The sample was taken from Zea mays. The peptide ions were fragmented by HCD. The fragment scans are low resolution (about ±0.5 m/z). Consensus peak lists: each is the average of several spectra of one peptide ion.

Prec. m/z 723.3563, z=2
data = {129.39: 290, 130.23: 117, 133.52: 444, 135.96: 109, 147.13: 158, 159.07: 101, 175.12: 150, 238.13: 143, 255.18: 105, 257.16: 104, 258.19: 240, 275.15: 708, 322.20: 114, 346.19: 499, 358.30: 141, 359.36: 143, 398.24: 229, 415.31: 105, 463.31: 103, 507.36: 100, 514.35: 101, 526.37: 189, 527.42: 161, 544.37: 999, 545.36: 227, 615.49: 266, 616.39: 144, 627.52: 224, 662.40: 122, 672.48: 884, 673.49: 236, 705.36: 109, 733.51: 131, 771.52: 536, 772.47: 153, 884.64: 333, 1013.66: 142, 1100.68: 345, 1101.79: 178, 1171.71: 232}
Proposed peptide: NC(cam)ASELVGAPTAQK, probability 0.99
Formula: C59H100N18O22S; Monoisotopic mass: 1444.6980 Da; Matched intensity: 68%; Backbone bonds with an ion: 9 of 13; Stretches of unproven order: N1-C2, P10-Q13
Peak assignments: 147.13 is y1; 544.37 is y5; 615.49 is y6; 672.48 is y7; 771.52 is y8; 884.64 is y9; 1013.66 is y10; 507.36 is y10++; 1100.68 is y11; 1171.71 is y12; 526.37 is y5-H2O; 257.16 is b2-H2O; 415.31 is b4-H2O; 258.19 is b2-NH3 or y2-NH3; 275.15 is b2 or y2; 346.19 is b3 or y3; 545.36 is y5 iso1; 673.49 is y7 iso1; 772.47 is y8 iso1; 1101.79 is y11 iso1